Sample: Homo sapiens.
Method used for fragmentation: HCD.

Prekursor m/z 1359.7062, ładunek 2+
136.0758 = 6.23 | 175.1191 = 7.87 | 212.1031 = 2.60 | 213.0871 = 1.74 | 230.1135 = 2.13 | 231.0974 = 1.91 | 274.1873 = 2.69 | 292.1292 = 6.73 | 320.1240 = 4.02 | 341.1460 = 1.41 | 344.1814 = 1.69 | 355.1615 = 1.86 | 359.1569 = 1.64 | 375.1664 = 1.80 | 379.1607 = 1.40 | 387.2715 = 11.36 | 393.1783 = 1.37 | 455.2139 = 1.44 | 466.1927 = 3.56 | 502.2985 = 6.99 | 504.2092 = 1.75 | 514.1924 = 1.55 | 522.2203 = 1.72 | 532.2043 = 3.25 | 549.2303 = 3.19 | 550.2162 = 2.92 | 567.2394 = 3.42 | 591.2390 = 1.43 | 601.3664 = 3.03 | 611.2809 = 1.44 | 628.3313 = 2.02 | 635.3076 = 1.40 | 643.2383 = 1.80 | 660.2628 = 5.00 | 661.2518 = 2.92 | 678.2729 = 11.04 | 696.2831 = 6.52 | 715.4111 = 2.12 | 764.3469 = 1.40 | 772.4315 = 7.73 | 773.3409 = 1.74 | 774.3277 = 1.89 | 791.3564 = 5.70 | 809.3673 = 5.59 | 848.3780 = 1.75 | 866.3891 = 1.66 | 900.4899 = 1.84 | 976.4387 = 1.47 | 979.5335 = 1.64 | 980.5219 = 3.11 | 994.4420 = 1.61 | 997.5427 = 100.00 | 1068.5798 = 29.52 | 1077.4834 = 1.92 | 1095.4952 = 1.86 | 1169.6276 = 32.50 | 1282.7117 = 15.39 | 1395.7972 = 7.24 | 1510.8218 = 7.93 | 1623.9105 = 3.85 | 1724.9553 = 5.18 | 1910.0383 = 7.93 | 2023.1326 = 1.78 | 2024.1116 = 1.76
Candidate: SSYQTEIGQTLDLLTAPQGNVDLVR
How sure: 0.99
PTMs: none | Theoretical neutral mass: 2717.3872 Da | Precursor error: +3.9 ppm | Explained intensity: 92% | Species: Homo sapiens | Precursor neutral mass: 2717.398 Da
Labelled peaks: y1 175.1191, y2 274.1873, y3 387.2715, y4 502.2985, y5 601.3664, y6 715.4111, y7 772.4315, y8 900.4899, y9 997.5427, y10 1068.5798, y11 1169.6276, y12 1282.7117, y13 1395.7972, y14 1510.8218, y15 1623.9105, y16 1724.9553, y18 1910.0383, y19 2023.1326, b4 466.1927, b5 567.2394, b6 696.2831, b7 809.3673, b8 866.3891, b9 994.4420, b10 1095.4952, y9-H2O 979.5335, y9-NH3 980.5219, b3-H2O 320.1240, b5-H2O 549.2303, b5-NH3 550.2162, b6-H2O 678.2729, b7-H2O 791.3564, b8-H2O 848.3780, b9-H2O 976.4387, b10-H2O 1077.4834, internal QT-H2O 212.1031, internal TE-H2O 213.0871, internal QT 230.1135, internal TE 231.0974, internal YQ 292.1292, internal QTE-H2O 341.1460, internal TEI 344.1814, internal QTE 359.1569, internal YQT-H2O 375.1664, internal SYQ 379.1607, internal YQT 393.1783, internal YQTE 522.2203, internal PQGNVD 611.2809, Y immonium 136.0758